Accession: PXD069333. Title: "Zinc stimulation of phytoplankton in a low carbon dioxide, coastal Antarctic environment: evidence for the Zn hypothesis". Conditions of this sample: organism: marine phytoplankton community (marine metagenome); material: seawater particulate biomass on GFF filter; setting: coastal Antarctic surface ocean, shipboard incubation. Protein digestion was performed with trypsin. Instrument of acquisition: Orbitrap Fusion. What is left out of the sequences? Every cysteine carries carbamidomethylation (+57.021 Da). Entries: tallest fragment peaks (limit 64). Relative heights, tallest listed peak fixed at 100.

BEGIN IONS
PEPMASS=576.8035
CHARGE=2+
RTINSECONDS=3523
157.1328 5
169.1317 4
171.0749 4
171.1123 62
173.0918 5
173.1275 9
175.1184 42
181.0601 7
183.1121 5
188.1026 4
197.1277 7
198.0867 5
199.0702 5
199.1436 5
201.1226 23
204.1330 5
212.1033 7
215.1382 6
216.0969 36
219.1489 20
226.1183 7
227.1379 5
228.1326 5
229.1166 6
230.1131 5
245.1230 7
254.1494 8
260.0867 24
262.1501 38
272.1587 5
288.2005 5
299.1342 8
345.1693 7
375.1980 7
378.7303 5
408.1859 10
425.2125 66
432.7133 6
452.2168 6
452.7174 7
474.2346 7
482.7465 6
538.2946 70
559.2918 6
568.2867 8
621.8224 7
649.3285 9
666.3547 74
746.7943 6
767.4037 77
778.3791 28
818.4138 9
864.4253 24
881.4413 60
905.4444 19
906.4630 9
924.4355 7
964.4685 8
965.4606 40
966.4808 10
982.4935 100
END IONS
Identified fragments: 982.4935 = y(8), 767.4037 = y(6), 666.3547 = y(5), 171.1123 = b(2), 881.4413 = y(7), 175.1184 = y(1), 965.4606 = y(8)-NH3, 262.1501 = y(2), 216.0969 = internal-TN, 864.4253 = y(7)-NH3, 201.1226 = internal-VT, 649.3285 = y(5)-NH3, 173.1275 = internal-VT-CO, 254.1494 = b(3)-H2O, 568.2867 = parent-NH3++, 375.1980 = y(6)-H2O++, 245.1230 = y(2)-NH3, 482.7465 = y(8)-H2O++, 432.7133 = y(7)-NH3++, 183.1121 = internal-VT-H2O, 272.1587 = b(3), 198.0867 = internal-TN-H2O, 188.1026 = internal-TN-CO
Peptide call: AVTNTYLQSR
Estimated confidence: 99%
Other candidates: none
Elemental formula: C49H81N15O17
Calculated mass: 1151.5935 Da
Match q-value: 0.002
Observed mass: 1151.592 Da